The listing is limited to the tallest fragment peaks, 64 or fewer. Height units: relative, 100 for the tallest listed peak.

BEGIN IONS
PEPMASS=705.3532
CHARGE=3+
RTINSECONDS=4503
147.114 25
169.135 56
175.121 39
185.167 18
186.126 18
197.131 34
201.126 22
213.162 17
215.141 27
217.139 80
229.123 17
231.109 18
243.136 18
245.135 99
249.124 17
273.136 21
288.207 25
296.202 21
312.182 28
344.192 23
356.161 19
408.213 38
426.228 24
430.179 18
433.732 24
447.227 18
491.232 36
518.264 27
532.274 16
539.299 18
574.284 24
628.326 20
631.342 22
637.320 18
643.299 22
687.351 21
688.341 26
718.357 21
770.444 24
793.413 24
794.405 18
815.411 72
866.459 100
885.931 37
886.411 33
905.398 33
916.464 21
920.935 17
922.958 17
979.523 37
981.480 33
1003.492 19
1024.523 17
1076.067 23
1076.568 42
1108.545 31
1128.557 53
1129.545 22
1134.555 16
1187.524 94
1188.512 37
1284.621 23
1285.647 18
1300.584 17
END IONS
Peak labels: 175.121 (y1), 426.228 (y3), 539.299 (y4), 866.459 (y7), 433.732 (y7²⁺), 981.480 (y8), 491.232 (y8²⁺), 1128.557 (y9), 1284.621 (y11), 885.931 (y16²⁺), 245.135 (b2), 408.213 (y3-H2O), 217.139 (a2), 356.161 (internal-PSGN)
Proposed peptides:
1. IMVPSGNMGVFDPTEIHNR (confidence 0.98)
PTMs: none
Precursor error: +13.8 ppm
Share of listed intensity explained: 33%
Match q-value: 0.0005
Protein: Protein cornichon homolog 4 (CNIH4, Q9P003)
Position in protein: 86-104

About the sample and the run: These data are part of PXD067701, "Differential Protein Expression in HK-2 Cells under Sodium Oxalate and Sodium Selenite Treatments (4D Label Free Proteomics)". Organism: Homo sapiens. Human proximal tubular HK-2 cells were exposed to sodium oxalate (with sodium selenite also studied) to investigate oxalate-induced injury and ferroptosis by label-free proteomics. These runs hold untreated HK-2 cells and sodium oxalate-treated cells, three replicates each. Conditions of this sample: strain: HK-2; material: cells. enzyme=trypsin. Acquired on Q Exactive with HCD.